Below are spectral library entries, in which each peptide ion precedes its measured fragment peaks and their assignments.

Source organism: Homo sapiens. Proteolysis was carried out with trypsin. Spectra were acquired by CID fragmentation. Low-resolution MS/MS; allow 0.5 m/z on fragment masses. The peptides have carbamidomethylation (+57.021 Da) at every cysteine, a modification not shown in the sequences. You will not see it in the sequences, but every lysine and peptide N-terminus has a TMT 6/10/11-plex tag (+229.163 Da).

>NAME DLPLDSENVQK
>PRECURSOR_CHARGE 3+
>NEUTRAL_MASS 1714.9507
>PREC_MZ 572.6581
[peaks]
302.2, 4
324.1, 10
358.9, 4
376.2, 22 (y1)
389.0, 4
446.0, 5
447.2, 3
454.1, 7
458.0, 6
458.7, 6
459.4, 4
463.6, 3
467.0, 3
468.2, 8
481.5, 3
482.4, 7
487.4, 4
491.0, 10
496.0, 3
498.3, 4
503.0, 4
504.2, 43 (y2)
505.1, 4 (y2 isotope)
506.2, 3
523.1, 4
524.0, 4
525.1, 4
534.4, 6
537.3, 5 (b3-18)
538.1, 3
539.0, 7
540.4, 7
542.8, 7
545.0, 3
547.6, 11
548.6, 6
550.2, 4
551.9, 6
554.6, 32
556.3, 6
557.5, 21 (b8^2+)
558.7, 13
559.5, 5
560.8, 17
561.5, 3
562.3, 3
563.5, 46
564.7, 5
565.5, 3
566.8, 14 (p-18^3+)
592.6, 6
597.7, 4
603.2, 3
606.8, 100 (b9^2+)
630.7, 3
655.8, 3
661.9, 4
668.1, 6
670.9, 3
672.1, 8
705.3, 3
783.4, 6 (b5)
1113.2, 3
1114.4, 3
END
Estimated confidence: 0.99

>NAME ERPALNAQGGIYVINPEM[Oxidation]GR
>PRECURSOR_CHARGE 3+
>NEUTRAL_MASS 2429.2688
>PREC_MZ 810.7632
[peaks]
309.8, 2
398.8, 2
455.8, 5 (b6^2+)
462.0, 2
491.2, 2
502.3, 2
555.2, 4 (b8^2+)
584.0, 5
596.3, 2
605.3, 3 (y5)
606.2, 2
612.4, 6
613.4, 2
625.2, 1
634.6, 2
654.4, 2
655.2, 3
668.8, 27 (b11^2+)
687.7, 3
719.3, 10 (y6)
720.9, 2
721.6, 1
736.3, 2
741.8, 2
743.6, 2
750.5, 19 (b12^2+)
751.3, 5
766.2, 2
768.4, 7 (a5)
778.2, 4 (b5-18)
782.8, 3
783.8, 9
785.9, 2
787.0, 2
789.6, 100
790.7, 13
792.8, 2
796.2, 3 (b5)
800.0, 7 (b13^2+)
801.3, 2
832.2, 8 (y7)
856.6, 7 (b14^2+)
913.4, 7
914.2, 2
931.4, 7 (y8)
932.6, 2
964.3, 2
1005.9, 2
1011.4, 2
1017.8, 1
1026.5, 2 (b17^2+)
1031.8, 3
1077.7, 2
1081.9, 2
1094.3, 6 (y9)
1101.4, 2
1106.2, 4
1128.6, 3 (b19^2+)
1138.4, 4
1166.4, 4 (b9)
1167.6, 3 (b9 isotope)
1319.9, 2
1427.6, 3
1713.5, 2
END
Estimated confidence: 0.99

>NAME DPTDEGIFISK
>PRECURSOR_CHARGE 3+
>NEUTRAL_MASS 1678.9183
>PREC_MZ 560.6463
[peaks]
233.2, 4
261.2, 3
288.7, 2
348.2, 2
353.4, 3
362.4, 15 (y4^2+)
375.3, 1
376.3, 56 (y1)
377.4, 6 (y1 isotope)
393.8, 1
422.8, 4 (b6^2+)
427.3, 2
450.2, 3
450.8, 3
452.2, 3
462.2, 2
463.3, 72 (y2)
464.4, 9 (y2 isotope)
465.5, 2
470.4, 1
479.4, 39 (b7^2+)
486.0, 16
489.4, 1
508.7, 13
539.0, 3
542.9, 1
543.6, 1
544.4, 2
548.8, 8
552.6, 34 (b8^2+)
554.6, 2
576.3, 20 (y3)
577.4, 5 (y3 isotope)
595.2, 2
596.7, 1
609.5, 100 (b9^2+)
622.9, 1
626.4, 1
635.1, 1
644.0, 3 (b10-18^2+)
651.8, 1
653.0, 94 (b10^2+)
661.8, 1
668.1, 2
705.4, 1
723.4, 12 (y4)
724.4, 4 (y4 isotope)
786.3, 1
787.3, 1
844.3, 9 (b6)
845.4, 3 (b6 isotope)
899.4, 1
903.4, 2
956.7, 2
957.4, 25 (b7)
958.5, 9 (b7 isotope)
1104.6, 6 (b8)
1105.7, 2 (b8 isotope)
END
Estimated confidence: 0.99